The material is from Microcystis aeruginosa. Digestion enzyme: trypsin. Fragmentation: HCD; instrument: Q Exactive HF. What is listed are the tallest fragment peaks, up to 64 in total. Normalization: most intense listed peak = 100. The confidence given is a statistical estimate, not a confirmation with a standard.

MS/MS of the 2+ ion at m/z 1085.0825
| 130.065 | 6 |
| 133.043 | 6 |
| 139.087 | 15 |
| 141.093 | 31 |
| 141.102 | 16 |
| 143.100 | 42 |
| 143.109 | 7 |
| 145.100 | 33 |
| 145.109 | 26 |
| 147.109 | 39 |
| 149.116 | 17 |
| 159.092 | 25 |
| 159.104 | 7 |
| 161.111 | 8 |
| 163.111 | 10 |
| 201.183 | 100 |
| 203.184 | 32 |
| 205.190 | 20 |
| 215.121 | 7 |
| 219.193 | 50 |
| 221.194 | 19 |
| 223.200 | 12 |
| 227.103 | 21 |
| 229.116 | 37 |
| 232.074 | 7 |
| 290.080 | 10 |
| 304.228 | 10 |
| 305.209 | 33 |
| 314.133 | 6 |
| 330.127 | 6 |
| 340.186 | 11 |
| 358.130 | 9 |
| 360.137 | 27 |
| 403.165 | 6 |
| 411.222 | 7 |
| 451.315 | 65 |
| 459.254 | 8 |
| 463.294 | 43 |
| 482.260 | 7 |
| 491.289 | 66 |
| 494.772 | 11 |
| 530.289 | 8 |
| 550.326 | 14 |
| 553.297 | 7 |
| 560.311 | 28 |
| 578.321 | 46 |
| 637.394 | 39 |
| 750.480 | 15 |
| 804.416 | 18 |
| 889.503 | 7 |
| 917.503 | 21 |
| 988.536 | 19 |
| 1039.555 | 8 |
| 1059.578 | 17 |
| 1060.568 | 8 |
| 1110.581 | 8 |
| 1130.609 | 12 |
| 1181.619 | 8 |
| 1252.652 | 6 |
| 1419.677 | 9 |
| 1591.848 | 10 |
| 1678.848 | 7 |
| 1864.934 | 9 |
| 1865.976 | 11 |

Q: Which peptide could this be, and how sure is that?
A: (+304.21)-WSPELAAAC(+57.02)ELWK(+304.21)
Certainty: high

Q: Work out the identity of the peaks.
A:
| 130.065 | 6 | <?>
| 133.043 | 6 | <immonium C(cam)>
| 139.087 | 15 | <?>
| 141.093 | 31 | <?>
| 141.102 | 16 | <?>
| 143.100 | 42 | <?>
| 143.109 | 7 | <?>
| 145.100 | 33 | <?>
| 145.109 | 26 | <?>
| 147.109 | 39 | <?>
| 149.116 | 17 | <?>
| 159.092 | 25 | <immonium W>
| 159.104 | 7 | <?>
| 161.111 | 8 | <?>
| 163.111 | 10 | <?>
| 201.183 | 100 | <?>
| 203.184 | 32 | <?>
| 205.190 | 20 | <?>
| 215.121 | 7 | <?>
| 219.193 | 50 | <?>
| 221.194 | 19 | <?>
| 223.200 | 12 | <?>
| 227.103 | 21 | <?>
| 229.116 | 37 | <?>
| 232.074 | 7 | <?>
| 290.080 | 10 | <?>
| 304.228 | 10 | <?>
| 305.209 | 33 | <intact tag>
| 314.133 | 6 | <internal-SPE>
| 330.127 | 6 | <?>
| 340.186 | 11 | <internal-PEL>
| 358.130 | 9 | <?>
| 360.137 | 27 | <?>
| 403.165 | 6 | <internal-C(+57.02)EL>
| 411.222 | 7 | <internal-PELA>
| 451.315 | 65 | <y1>
| 459.254 | 8 | <?>
| 463.294 | 43 | <a1>
| 482.260 | 7 | <internal-PELAA>
| 491.289 | 66 | <b1>
| 494.772 | 11 | <?>
| 530.289 | 8 | <?>
| 550.326 | 14 | <a2>
| 553.297 | 7 | <internal-PELAAA>
| 560.311 | 28 | <b2-H2O>
| 578.321 | 46 | <b2>
| 637.394 | 39 | <y2>
| 750.480 | 15 | <y3>
| 804.416 | 18 | <b4>
| 889.503 | 7 | <a5>
| 917.503 | 21 | <b5>
| 988.536 | 19 | <b6>
| 1039.555 | 8 | <y5>
| 1059.578 | 17 | <b7>
| 1060.568 | 8 | <?>
| 1110.581 | 8 | <y6>
| 1130.609 | 12 | <b8>
| 1181.619 | 8 | <y7>
| 1252.652 | 6 | <y8>
| 1419.677 | 9 | <b10>
| 1591.848 | 10 | <y11>
| 1678.848 | 7 | <y12>
| 1864.934 | 9 | <?>
| 1865.976 | 11 | <?>

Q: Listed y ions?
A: y1, y2, y3, y5, y6, y7, y8, y11 and y12.

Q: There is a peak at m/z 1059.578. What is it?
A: The ion observed at m/z 1059.578 is b7. It represents the first 7 residues (WSPELAA), charge 1+.

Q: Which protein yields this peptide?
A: Ribulose bisphosphate carboxylase large chain (cbbL, B0JVL8), residues 447 to 459.

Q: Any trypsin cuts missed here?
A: The peptide contains none.